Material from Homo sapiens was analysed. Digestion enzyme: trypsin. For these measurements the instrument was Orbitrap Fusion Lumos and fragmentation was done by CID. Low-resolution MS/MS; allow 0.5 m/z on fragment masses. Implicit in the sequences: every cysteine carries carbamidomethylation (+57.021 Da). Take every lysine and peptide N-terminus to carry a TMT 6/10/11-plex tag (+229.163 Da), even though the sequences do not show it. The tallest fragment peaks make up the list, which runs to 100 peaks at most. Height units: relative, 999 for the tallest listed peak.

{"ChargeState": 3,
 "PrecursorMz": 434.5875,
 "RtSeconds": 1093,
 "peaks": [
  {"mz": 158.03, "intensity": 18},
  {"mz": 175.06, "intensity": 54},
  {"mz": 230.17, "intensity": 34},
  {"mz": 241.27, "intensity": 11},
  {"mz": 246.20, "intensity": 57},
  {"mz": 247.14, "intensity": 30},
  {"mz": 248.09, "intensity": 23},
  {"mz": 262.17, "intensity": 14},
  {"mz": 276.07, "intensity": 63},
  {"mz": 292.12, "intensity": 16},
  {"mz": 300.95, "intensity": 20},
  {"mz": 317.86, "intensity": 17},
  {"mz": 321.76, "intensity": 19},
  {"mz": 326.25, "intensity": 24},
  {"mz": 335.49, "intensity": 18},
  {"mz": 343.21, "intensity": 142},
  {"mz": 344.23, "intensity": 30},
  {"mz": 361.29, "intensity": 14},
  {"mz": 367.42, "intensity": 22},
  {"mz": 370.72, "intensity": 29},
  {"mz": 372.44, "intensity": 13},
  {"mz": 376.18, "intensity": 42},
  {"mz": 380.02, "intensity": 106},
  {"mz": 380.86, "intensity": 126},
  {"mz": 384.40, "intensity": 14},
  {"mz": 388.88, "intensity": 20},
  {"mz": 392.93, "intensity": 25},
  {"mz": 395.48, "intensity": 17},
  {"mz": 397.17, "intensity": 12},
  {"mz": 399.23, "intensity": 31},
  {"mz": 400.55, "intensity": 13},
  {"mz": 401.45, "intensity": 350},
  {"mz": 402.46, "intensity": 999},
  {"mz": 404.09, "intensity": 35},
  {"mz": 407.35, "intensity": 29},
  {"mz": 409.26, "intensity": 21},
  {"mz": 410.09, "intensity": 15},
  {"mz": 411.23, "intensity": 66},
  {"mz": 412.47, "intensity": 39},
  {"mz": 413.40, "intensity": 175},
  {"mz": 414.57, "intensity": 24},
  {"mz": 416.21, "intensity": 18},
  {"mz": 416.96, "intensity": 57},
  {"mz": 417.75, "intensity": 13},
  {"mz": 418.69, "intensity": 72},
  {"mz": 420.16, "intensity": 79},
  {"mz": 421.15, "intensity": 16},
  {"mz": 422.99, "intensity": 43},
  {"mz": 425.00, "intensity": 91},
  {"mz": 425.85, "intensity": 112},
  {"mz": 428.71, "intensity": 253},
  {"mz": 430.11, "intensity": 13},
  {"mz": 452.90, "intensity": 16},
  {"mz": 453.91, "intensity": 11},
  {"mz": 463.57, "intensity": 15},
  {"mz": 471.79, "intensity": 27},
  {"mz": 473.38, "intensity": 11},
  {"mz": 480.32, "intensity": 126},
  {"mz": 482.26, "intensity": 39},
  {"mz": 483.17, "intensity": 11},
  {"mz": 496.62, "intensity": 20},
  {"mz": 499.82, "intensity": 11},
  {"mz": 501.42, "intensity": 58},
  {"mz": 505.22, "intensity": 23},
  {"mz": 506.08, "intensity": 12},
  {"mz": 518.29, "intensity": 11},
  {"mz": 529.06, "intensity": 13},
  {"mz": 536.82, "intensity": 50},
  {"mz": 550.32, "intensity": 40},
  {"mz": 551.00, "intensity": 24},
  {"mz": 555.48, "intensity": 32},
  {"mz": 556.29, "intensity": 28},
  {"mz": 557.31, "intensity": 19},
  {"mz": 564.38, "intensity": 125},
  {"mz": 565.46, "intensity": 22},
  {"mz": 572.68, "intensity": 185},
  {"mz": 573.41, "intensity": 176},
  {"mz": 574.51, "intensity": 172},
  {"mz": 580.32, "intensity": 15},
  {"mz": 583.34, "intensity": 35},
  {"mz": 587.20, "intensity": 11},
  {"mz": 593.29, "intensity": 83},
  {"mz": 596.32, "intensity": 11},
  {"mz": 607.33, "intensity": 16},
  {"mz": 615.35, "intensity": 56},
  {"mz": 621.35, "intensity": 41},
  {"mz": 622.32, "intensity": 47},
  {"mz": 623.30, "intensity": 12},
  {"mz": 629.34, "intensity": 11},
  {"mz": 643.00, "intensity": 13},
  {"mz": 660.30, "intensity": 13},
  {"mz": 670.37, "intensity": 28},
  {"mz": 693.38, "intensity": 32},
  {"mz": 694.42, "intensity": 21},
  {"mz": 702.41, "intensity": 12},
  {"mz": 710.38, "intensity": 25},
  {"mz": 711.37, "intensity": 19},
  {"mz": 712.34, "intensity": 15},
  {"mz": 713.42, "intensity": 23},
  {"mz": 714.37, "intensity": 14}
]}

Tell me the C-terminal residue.
Arginine, R.

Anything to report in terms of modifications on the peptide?
No reportable modification.

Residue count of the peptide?
Number of residues: 10.

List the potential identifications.
ISANSTRPAR
ID confidence: secure

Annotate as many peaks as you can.
175.06 [y1], 246.20 [y2], 343.21 [y3 or b1], 401.45 [y7^2+], 402.46 [b6^2+], 428.71 [precursor-H2O^3+], 480.32 [y9^2+ or b7^2+], 482.26 [y4-NH3], 483.17 [y4-NH3 M+1], 564.38 [b9^2+], 615.35 [b4]

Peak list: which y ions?
y1, y2 and y7.

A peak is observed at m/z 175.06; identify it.
Ion: y1. m/z: 175.06. Corresponds to the last residue (R), charge 1+.